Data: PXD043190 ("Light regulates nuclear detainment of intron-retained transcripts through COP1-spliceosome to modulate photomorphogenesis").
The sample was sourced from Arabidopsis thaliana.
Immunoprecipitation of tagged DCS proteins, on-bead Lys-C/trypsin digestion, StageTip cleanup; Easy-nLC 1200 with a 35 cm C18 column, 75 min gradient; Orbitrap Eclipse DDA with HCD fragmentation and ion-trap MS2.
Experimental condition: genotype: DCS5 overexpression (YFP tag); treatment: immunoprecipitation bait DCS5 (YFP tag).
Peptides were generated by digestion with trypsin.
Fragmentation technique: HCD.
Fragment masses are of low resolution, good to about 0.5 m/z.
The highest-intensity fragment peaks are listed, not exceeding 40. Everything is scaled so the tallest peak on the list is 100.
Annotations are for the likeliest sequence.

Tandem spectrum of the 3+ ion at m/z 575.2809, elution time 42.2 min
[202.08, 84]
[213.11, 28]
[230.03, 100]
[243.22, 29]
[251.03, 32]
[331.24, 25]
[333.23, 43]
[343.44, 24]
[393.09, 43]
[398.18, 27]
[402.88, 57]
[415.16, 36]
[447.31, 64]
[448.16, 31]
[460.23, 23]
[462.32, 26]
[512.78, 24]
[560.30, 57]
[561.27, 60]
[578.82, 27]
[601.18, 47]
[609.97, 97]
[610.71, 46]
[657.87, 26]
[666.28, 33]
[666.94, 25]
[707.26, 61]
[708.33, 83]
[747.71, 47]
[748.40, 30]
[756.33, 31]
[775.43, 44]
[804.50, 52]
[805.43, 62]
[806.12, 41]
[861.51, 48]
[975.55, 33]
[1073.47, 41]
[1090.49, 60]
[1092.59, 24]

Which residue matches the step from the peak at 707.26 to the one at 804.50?
The match is proline (P): gap 97.24, residue mass 97.05.

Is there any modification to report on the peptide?
No, none.

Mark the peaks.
{"a2": 202.08, "b2-NH3": 213.11, "b2": 230.03, "y3": 333.23, "b3": 393.09, "y7 2+": 402.88, "y4": 447.31, "y5": 560.30, "y11 2+": 609.97, "y12 2+": 666.28, "y6": 707.26, "y13 2+": 747.71, "y7": 804.50, "y14 2+": 805.43, "y8": 861.51, "y9": 975.55, "y10": 1090.49}

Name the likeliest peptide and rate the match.
1. NDYIKDNGPFINGEK - very strong, 99%

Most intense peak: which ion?
mz=230.03; ion=b2; description=the first 2 residues (ND), charge 1+

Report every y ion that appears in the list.
y3, y4, y5, y6, y7, y8, y9, y10, y11, y12, y13 and y14.

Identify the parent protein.
Glutathione S-transferase DHAR3, chloroplastic (DHAR3, Q8LE52), residues 177 to 191 (other genes whose proteins hold it: 2).